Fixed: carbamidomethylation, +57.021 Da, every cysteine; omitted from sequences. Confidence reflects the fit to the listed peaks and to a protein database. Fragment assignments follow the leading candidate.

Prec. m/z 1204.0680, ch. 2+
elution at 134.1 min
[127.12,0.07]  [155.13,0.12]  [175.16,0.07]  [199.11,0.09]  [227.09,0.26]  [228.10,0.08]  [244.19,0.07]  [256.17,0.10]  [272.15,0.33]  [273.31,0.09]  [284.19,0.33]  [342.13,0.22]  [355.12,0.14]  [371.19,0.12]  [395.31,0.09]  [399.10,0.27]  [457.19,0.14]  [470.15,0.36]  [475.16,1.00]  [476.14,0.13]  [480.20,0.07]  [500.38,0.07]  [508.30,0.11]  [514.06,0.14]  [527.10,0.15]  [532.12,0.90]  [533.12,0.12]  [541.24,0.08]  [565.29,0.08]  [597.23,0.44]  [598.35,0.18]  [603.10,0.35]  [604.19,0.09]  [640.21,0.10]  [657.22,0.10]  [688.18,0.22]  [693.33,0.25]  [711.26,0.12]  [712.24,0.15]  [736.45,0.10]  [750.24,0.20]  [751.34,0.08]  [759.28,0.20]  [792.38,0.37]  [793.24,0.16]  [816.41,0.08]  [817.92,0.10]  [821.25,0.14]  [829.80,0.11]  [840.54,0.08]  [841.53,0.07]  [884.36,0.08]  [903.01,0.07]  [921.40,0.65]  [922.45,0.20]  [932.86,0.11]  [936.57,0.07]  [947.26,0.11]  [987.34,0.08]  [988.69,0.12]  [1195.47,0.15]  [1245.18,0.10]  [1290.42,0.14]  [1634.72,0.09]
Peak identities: 475.16: y4 | 532.12: y5 | 921.40: b9 | 792.38: b8 | 603.10: y6 | 693.33: b7 | 750.24: y7 | 922.45: b9 iso1 | 793.24: b8 iso1 | 457.19: y4-H2O | 821.25: y8 | 1290.42: y12 | 514.06: y5-H2O | 476.14: y4 iso1 | 533.12: y5 iso1 | 508.30: b5 | 736.45: b14(2+) | 604.19: y6 iso1 | 395.31: b4 | 565.29: b6 | 751.34: y7 iso1 | 480.20: a5 | 903.01: b17(2+)
Candidate sequences: {"GLSHLGQVEPVPWADAFAGPEDD": 0.99}
Mods: none | Chemical formula: C108H155N27O36 | Monoisotopic mass: 2406.1128 Da | Error: +3.6 ppm | Matched intensity: 49% | Bond coverage: 13 of 22 | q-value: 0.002 | Neutral mass: 2406.121 Da | Residues whose order the peaks leave open: G1-H4, P10-V11, P12-A14, P20-D23

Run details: Digestion protease: trypsin. Fragmentation: HCD. Expect fragment mass errors of up to 0.5 m/z.